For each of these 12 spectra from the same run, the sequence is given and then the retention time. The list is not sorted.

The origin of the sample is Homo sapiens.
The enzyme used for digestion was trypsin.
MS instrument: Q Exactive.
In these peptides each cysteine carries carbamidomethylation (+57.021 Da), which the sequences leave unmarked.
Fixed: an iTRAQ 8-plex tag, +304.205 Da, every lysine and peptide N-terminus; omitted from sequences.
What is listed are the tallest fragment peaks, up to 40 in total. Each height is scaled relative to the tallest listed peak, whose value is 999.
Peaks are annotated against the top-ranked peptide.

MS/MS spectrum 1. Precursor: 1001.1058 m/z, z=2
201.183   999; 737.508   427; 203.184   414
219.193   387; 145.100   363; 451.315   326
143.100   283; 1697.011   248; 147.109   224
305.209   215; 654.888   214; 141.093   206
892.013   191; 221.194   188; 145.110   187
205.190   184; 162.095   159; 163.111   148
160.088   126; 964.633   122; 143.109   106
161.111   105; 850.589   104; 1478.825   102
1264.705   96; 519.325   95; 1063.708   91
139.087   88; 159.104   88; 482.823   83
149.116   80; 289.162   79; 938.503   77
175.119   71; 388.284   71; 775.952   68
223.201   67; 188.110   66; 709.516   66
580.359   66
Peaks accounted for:
451.32 y1 +K
580.36 y2 +E
938.50 y5 +TEQ
1264.71 y8 +LNV
737.51 b1 +K
850.59 b2 +L
964.63 b3 +N
1063.71 b4 +V
775.95 b8(2+)
709.52 a1
305.21 tag ion
Possible sequences: {"KLNVTEQEK": 0.99}
RT: 27.9 min

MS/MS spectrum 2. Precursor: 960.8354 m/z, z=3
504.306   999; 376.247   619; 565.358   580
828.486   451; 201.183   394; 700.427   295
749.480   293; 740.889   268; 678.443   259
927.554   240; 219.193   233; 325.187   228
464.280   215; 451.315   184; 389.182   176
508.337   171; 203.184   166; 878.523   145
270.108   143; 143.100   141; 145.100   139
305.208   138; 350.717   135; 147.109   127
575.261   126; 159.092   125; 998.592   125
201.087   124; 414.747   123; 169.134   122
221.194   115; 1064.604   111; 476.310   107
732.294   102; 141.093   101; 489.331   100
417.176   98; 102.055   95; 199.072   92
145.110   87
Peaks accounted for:
451.32 y1 +K
508.34 y2 +G
565.36 y3 +G
678.44 y4 +L
749.48 y5 +A
878.52 y6 +E
1064.60 y7 +W
740.89 y11(2+)
376.25 b1 +A
504.31 b2 +Q
700.43 b4 +PV
828.49 b5 +Q
927.55 b6 +V
998.59 b7 +A
476.31 a2
201.09 AE internal
270.11 PDG internal
325.19 QPV internal
417.18 PDGF internal
732.29 PDGFWE internal
102.06 Imm-E
159.09 Imm-W
Possible sequences: {"AQPVQVAEGSEPDGFWEALGGK": 0.99}
RT: 63.7 min

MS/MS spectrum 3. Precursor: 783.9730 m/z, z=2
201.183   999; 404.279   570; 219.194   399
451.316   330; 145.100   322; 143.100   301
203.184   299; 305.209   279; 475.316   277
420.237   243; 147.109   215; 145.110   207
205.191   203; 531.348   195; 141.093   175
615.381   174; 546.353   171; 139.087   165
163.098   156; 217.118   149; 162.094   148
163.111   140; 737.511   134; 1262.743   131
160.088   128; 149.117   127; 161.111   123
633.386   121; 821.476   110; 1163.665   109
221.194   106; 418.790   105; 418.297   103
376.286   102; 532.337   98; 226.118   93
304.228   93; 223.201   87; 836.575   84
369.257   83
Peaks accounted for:
451.32 y1 +K
821.48 y5
1163.67 y9
404.28 b1 +V
475.32 b2 +A
546.35 b3 +A
633.39 b4 +S
615.38 b4-H2O
376.29 a1
305.21 tag ion
Possible sequences: {"VAASIGNAQK": 0.99}
RT: 28.1 min

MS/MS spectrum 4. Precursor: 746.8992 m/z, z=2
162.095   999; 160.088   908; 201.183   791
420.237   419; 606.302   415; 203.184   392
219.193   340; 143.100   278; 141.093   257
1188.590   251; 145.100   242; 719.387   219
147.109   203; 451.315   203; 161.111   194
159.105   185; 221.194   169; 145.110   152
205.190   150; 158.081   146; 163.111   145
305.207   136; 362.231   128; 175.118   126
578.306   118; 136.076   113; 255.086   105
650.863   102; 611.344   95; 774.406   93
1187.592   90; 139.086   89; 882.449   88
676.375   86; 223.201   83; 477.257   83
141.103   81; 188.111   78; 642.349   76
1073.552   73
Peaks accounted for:
451.32 y1 +K
611.34 y2 +C
774.41 y3 +Y
1073.55 y6 +GEI
420.24 b1 +D
477.26 b2 +G
606.30 b3 +E
719.39 b4 +I
882.45 b5 +Y
578.31 a3
136.08 Imm-Y
Possible sequences: {"DGEIYCK": 0.98}
RT: 28.9 min

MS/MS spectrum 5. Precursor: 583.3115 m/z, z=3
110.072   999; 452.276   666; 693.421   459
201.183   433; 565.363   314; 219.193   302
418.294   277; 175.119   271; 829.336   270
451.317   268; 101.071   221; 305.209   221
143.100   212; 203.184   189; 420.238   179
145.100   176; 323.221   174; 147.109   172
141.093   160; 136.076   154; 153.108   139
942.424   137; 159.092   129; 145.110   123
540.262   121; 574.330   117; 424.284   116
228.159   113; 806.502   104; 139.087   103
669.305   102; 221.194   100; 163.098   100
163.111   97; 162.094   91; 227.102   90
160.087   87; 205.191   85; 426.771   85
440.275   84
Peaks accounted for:
175.12 y1 +R
540.26 y4 +NHN
669.31 y5 +E
829.34 y6 +C
942.42 y7 +L
452.28 b1 +F
565.36 b2 +L
693.42 b3 +Q
806.50 b4 +L
424.28 a1
101.07 Imm-Q
110.07 Imm-H
305.21 tag ion
Possible sequences: {"FLQLLCENHNR": 0.99}
RT: 61.0 min

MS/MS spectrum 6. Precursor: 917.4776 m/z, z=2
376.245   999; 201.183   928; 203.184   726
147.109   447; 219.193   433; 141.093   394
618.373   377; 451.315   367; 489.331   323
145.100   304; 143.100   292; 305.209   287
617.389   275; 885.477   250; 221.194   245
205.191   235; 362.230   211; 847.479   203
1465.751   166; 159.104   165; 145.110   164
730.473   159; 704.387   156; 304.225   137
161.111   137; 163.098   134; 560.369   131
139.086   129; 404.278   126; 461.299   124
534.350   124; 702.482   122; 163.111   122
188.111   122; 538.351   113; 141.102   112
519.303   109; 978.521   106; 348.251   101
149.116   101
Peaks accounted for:
451.32 y1 +K
376.25 b1 +A
489.33 b2 +L
618.37 b3 +E
847.48 b5 +TQ
978.52 b6 +M
534.35 y2-CH4SO
348.25 a1
885.48 parent-CH4SO(2+)
305.21 tag ion
Possible sequences: {"ALETQMEEM[Oxidation]K": 0.90, "ALETQM[Oxidation]EEMK": 0.05}
RT: 34.5 min

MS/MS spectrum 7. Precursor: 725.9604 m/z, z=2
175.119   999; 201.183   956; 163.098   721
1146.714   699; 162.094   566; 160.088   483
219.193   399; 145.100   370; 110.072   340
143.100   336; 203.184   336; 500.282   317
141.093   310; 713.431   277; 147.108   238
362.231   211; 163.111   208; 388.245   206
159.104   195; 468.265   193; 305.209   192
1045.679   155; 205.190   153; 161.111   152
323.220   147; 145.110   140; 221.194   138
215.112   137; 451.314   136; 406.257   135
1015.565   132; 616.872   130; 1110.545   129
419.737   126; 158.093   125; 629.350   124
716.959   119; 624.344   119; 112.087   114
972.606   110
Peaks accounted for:
175.12 y1 +R
500.28 y4 +PEV
1045.68 y6 +LK
406.26 b1 +T
158.09 y1-NH3
716.96 parent-H2O(2+)
112.09 Imm-R-NH3
Possible sequences: {"TLKPEVR": 0.90}
RT: 25.1 min

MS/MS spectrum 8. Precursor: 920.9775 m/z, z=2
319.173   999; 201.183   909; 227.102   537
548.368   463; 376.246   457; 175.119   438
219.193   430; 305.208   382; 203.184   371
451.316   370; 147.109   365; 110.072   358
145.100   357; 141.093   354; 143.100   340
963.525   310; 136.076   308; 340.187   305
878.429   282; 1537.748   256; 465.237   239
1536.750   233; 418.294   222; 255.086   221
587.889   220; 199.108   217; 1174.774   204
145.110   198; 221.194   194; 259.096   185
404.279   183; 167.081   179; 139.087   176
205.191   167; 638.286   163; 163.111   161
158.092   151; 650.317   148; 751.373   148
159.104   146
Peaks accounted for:
175.12 y1 +R
319.17 y3 +GS
638.29 y6 +GFD
751.37 y7 +L
963.53 y9 +VI
376.25 b1 +A
650.32 b3 +CN
878.43 b5 +LD
158.09 y1-NH3
Possible sequences: {"ACNLDVILGFDGSR": 0.99}
RT: 70.0 min

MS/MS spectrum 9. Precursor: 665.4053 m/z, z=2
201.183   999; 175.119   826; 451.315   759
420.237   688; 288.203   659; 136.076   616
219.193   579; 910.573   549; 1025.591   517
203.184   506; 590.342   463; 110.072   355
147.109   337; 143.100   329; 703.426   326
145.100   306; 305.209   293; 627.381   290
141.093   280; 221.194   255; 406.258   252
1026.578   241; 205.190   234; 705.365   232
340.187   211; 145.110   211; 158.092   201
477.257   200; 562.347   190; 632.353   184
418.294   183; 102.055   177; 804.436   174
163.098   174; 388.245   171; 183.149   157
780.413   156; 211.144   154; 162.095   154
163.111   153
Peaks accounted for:
175.12 y1 +R
288.20 y2 +I
627.38 y5 +PLE
910.57 y8 +GLI
420.24 b1 +D
477.26 b2 +G
590.34 b3 +L
703.43 b4 +I
158.09 y1-NH3
562.35 a3
340.19 PLE internal
102.06 Imm-E
Possible sequences: {"DGLIPLEIR": 0.99}
RT: 55.9 min

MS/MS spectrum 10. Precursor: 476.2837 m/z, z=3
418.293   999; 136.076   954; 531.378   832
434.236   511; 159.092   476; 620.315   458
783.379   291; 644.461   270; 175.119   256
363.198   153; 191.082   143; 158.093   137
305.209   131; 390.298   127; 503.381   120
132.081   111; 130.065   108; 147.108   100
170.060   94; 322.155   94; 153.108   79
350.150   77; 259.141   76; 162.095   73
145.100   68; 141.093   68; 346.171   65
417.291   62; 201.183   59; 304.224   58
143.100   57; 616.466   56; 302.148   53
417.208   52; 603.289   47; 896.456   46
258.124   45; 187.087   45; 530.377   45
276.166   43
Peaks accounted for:
175.12 y1 +R
276.17 y2 +T
363.20 y3 +S
434.24 y4 +A
620.32 y5 +W
783.38 y6 +Y
896.46 y7 +I
418.29 b1 +L
531.38 b2 +L
644.46 b3 +I
158.09 y1-NH3
259.14 y2-NH3
346.17 y3-NH3
417.21 y4-NH3
603.29 y5-NH3
302.15 y5-NH3(2+)
390.30 a1
503.38 a2
616.47 a3
258.12 WA internal
322.16 YW-CO internal
350.15 YW internal
136.08 Imm-Y
159.09 Imm-W
Possible sequences: {"LLIYWASTR": 0.99}
RT: 72.1 min

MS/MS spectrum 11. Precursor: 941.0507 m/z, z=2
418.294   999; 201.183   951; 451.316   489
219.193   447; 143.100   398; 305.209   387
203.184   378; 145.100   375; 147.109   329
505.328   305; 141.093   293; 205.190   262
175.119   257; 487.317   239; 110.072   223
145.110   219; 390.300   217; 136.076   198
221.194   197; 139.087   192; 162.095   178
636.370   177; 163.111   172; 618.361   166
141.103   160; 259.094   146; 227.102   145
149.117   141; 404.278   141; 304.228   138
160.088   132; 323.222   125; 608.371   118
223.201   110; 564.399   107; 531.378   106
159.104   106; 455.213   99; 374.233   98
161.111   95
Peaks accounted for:
451.32 y1 +K
564.40 y2 +L
418.29 b1 +I
505.33 b2 +S
636.37 b3 +M
487.32 b2-H2O
618.36 b3-H2O
390.30 a1
608.37 a3
455.21 PEID internal
305.21 tag ion
Possible sequences: {"ISMPEIDLNLK": 0.99}
RT: 63.9 min

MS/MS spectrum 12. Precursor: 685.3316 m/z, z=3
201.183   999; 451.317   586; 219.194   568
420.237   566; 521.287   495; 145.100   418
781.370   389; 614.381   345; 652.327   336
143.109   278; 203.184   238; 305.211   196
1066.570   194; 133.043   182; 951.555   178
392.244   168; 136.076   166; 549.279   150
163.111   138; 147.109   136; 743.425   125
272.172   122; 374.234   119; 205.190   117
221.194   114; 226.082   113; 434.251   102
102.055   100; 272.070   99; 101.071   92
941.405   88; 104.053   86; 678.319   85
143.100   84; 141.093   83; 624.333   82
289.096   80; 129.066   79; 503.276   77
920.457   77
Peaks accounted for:
451.32 y1 +K
614.38 y2 +Y
743.43 y3 +E
392.24 b1 +S
521.29 b2 +E
652.33 b3 +M
781.37 b4 +E
941.41 b5 +C
503.28 b2-H2O
624.33 a3
101.07 Imm-Q
102.06 Imm-E
104.05 Imm-M
133.04 Imm-C(cam)
136.08 Imm-Y
305.21 tag ion
Possible sequences: {"SEMECQNQEYK": 0.99}
RT: 24.0 min